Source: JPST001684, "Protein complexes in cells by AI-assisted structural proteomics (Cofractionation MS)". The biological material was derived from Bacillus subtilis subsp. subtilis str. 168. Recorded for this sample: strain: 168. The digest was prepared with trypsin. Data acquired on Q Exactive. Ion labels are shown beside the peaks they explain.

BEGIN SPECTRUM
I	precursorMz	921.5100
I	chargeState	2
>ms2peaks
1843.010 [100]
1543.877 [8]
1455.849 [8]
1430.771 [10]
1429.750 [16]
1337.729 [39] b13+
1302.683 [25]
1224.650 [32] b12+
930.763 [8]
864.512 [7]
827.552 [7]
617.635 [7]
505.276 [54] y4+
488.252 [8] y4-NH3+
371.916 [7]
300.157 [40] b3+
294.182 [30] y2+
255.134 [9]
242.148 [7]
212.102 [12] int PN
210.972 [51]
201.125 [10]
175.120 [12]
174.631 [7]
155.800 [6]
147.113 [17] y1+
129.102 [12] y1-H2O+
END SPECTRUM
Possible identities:
1) N[Deamidated]AIIATGSRPIELPNFK, probability 40%
Observed mass: 1841.005 Da